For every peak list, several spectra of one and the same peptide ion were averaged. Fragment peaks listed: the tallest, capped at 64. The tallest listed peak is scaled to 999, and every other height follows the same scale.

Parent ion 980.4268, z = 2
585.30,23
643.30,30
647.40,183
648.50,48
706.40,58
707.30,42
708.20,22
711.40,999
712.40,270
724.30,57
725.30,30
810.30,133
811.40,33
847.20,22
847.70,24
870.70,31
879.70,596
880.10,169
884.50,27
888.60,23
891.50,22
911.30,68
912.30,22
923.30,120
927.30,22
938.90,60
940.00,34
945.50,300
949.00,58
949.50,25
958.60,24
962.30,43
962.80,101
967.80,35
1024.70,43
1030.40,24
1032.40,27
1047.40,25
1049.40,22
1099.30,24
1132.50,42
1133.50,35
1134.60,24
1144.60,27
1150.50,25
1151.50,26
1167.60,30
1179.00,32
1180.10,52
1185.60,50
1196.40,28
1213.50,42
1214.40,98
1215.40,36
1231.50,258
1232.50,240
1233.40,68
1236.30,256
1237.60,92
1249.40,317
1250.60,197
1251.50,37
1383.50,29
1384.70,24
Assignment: DSPYNM[Oxidation]PDLTVPEYM[Oxidation]R, 0.99
Molecular formula: C84H126N20O30S2
Intensity explained: 59%
From protein: Endopolyphosphatase (ppn1, Q9C1W8)
Protein positions: 504-519
Taxon: Schizosaccharomyces pombe
Order taken from the database: P3-N5, P7-L9, P12-R16
Ions assigned: 711.40 y5 | 810.30 y6 +V | 911.30 y7 +T | 1236.30 y10 +PDL | 1383.50 y11 +M[Oxidation] | 879.70 y14²⁺ +PYN | 923.30 y15²⁺ +S | 724.30 b6 | 1049.40 b9 +PDL | 1150.50 b10 +T | 1249.40 b11 +V | 1032.40 b9-NH3 | 1132.50 b10-H2O | 1231.50 b11-H2O | 712.40 y5 iso1 | 725.30 b6 iso1 | 811.40 y6 iso1 | 912.30 y7 iso1 | 1250.60 b11 iso1 | 1384.70 y11 iso1

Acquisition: organism=Schizosaccharomyces pombe. The fragments were produced by CID. Fragment tolerance: 0.5 m/z.